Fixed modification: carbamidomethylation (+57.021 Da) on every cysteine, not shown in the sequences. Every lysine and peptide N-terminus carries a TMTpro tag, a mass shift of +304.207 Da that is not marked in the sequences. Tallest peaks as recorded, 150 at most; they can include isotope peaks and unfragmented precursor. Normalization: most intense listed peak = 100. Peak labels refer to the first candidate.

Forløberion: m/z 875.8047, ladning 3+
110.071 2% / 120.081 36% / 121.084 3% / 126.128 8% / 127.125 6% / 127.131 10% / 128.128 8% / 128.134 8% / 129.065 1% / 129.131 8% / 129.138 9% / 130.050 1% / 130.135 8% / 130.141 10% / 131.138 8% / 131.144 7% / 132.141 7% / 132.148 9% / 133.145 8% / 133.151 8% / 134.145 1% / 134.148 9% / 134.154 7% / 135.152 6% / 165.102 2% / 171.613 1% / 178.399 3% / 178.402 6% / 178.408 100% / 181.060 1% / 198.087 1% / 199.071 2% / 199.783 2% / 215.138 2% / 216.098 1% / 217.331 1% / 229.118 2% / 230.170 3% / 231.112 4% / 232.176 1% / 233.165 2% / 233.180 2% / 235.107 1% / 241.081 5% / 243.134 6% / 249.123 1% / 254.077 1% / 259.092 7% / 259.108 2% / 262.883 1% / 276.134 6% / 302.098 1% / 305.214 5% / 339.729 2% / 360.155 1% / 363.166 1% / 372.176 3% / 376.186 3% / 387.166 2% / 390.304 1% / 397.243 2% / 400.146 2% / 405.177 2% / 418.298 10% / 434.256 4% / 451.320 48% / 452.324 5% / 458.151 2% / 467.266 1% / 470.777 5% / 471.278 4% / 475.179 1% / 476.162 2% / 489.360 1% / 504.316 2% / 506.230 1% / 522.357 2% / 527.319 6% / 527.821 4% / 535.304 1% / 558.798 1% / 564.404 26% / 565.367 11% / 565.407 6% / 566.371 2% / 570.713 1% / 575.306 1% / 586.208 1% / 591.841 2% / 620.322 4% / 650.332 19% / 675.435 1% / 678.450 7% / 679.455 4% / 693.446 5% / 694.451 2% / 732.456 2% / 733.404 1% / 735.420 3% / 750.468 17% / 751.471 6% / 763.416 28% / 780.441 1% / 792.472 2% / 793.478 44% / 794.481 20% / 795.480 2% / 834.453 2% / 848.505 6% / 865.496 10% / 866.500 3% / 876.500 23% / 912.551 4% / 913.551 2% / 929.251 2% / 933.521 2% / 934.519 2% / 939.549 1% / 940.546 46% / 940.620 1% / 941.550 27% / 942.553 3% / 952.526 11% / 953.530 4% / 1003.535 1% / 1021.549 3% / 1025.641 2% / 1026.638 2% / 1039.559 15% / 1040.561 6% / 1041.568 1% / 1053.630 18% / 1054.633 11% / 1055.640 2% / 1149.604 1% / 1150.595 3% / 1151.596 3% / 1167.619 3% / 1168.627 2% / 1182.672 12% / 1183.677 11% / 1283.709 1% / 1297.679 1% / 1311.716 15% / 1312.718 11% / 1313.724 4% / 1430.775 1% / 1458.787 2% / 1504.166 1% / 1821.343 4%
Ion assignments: 451.320 is y1, 564.404 is y2, 693.446 is y3, 750.468 is y4, 865.496 is y5, 952.526 is y6, 1039.559 is y7, 1167.619 is y8, 418.298 is b1, 565.367 is b2, 678.450 is b3, 793.478 is b4, 940.546 is b5, 1053.630 is b6, 1182.672 is b7, 1311.716 is b8, 1458.787 is b9, 675.435 is y3-H2O, 732.456 is y4-H2O, 1021.549 is y7-H2O, 1149.604 is y8-H2O, 1150.595 is y8-NH3, 575.306 is y8-H2O^2, 390.304 is a1, 912.551 is a5, 1025.641 is a6, 198.087 is internal QS-H2O, 215.138 is internal LE-CO, 216.098 is internal QS, 229.118 is internal LD, 241.081 is internal EE-H2O, 243.134 is internal LE, 259.092 is internal EE, 276.134 is internal FQ, 302.098 is internal DGE, 363.166 is internal FQS, 372.176 is internal LEE, 376.186 is internal FLD, 387.166 is internal EFQ-H2O, 405.177 is internal EFQ, 120.081 is immonium F, 305.214 is intact tag, 126.128 is tag reporter, 127.125 is tag reporter, 127.131 is tag reporter, 128.128 is tag reporter, 128.134 is tag reporter, 129.131 is tag reporter, 129.138 is tag reporter, 130.135 is tag reporter, 130.141 is tag reporter, 131.138 is tag reporter, 131.144 is tag reporter, 132.141 is tag reporter, 132.148 is tag reporter, 133.145 is tag reporter, 133.151 is tag reporter, 134.145 is tag reporter, 134.148 is tag reporter, 134.154 is tag reporter, 135.152 is tag reporter, 121.084 is immonium F iso1, 452.324 is y1 iso1, 565.407 is y2 iso1, 566.371 is b2 iso1, 679.455 is b3 iso1, 694.451 is y3 iso1, 751.471 is y4 iso1, 794.481 is b4 iso1, 795.480 is b4 iso2, 866.500 is y5 iso1, 913.551 is a5 iso1, 941.550 is b5 iso1, 942.553 is b5 iso2, 953.530 is y6 iso1, 1026.638 is a6 iso1, 1040.561 is y7 iso1, 1041.568 is y7 iso2, 1054.633 is b6 iso1, 1055.640 is b6 iso2, 1151.596 is y8-NH3 iso1, 1168.627 is y8 iso1, 1183.677 is b7 iso1, 1312.718 is b8 iso1, 1313.724 is b8 iso2
Best match: LFLDFLEEFQSSDGEIK
Assignment confidence: confident
PTMs: only the fixed ones; Error: +2.0 ppm; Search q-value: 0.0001; Source protein: DNA replication licensing factor MCM6 (MCM6, Q14566); Protein positions: 29-45; Neutral mass: 2624.392 Da; Order not fixed by the main ion series: none

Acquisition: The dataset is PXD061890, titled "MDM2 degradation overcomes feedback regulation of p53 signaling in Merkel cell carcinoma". Organism of origin: Homo sapiens. Digestion protease: trypsin. Acquired on Orbitrap Fusion Lumos with HCD.